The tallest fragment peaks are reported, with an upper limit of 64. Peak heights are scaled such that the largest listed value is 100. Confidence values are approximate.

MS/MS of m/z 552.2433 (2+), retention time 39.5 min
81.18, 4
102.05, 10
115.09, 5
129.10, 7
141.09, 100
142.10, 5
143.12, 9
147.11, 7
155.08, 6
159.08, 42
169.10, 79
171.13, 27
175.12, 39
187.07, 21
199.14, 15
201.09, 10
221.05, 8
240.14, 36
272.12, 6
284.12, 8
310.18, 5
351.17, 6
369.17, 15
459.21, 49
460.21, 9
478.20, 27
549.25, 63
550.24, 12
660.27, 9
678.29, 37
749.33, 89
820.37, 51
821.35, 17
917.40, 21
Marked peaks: 175.12: y1 +R, 478.20: y4 +GMD, 549.25: y5 +A, 678.29: y6 +E, 749.33: y7 +A, 820.37: y8 +A, 917.40: y9 +P, 459.21: y9(2+), 187.07: b2 +GE, 284.12: b3 +P, 660.27: y6-H2O, 159.08: a2, 169.10: int PA, 201.09: int AE, 240.14: int PAA, 272.12: int AAE, 369.17: int EPAA, 102.05: imm E
Likeliest peptide: GEPAAEAGMDR (high)
Modified residues: none
Elemental formula: C43H70N14O18S
Bonds covered: 7 of 10
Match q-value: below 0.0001
Protein match: Uridylate kinase (pyrH, Q04KY1)
Position in protein: 60-70
Precursor neutral mass: 1102.472 Da
Order not fixed by the main ion series: G1-E2, G8-D10

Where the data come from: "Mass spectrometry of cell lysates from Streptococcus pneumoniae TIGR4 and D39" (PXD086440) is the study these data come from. Organisms in this study: Streptococcus pneumoniae TIGR4 and Streptococcus pneumoniae D39. Enzymatic digestion was performed using trypsin. Data acquired on Q Exactive HF.